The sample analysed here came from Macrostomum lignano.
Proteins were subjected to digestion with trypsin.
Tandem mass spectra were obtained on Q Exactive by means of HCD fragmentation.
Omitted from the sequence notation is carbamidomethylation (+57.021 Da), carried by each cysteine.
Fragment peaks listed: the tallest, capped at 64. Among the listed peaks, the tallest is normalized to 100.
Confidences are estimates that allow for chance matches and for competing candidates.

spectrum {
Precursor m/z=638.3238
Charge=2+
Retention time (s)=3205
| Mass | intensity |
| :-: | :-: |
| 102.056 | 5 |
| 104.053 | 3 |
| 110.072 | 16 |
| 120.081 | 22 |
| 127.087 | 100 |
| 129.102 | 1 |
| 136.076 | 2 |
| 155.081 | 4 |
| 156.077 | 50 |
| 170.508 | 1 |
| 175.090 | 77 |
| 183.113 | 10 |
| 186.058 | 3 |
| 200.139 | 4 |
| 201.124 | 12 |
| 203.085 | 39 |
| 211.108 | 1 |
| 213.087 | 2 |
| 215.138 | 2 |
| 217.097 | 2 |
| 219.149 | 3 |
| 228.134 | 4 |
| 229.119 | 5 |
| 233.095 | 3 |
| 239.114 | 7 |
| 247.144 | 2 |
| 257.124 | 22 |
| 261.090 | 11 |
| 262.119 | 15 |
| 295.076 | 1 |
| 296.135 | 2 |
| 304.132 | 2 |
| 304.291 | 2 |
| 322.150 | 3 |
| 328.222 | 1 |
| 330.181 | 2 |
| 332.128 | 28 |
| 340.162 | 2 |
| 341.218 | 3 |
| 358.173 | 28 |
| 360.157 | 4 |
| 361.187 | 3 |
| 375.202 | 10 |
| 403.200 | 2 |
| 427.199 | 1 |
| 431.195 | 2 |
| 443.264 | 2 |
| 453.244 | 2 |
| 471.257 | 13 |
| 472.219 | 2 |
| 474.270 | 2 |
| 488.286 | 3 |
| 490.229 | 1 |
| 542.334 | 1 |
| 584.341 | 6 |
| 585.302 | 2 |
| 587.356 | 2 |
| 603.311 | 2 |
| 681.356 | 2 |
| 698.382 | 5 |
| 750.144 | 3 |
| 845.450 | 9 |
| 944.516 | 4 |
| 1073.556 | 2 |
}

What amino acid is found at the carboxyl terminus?
Histidine (H)

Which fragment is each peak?
102.06: E immonium, 104.05: M immonium, 110.07: H immonium, 120.08: F immonium, 156.08: y1, 175.09: a2, 200.14: internal NL-CO, 201.12: internal EV-CO, 203.09: b2, 211.11: internal EV-H2O, 215.14: internal LT, 219.15: internal VF-CO, 228.13: internal NL, 229.12: internal EV, 233.10: internal ME-CO, 239.11: y2-H2O, 247.14: internal VF, 257.12: y2, 261.09: internal ME, 262.12: internal FN, 304.13: a3, 328.22: internal LLT, 332.13: b3, 340.16: y3-H2O, 341.22: internal NLL, 358.17: y3, 360.16: internal MEV, 361.19: internal VFN, 375.20: internal FNL, 403.20: a4, 431.20: b4, 453.24: y4-H2O, 471.26: y4, 474.27: internal VFNL, 488.29: internal FNLL, 490.23: internal EVFN, 584.34: y5, 681.36: y6-NH3, 698.38: y6, 845.45: y7, 944.52: y8, 1073.56: y9

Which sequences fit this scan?
- AMEVFNLLTTH	0.99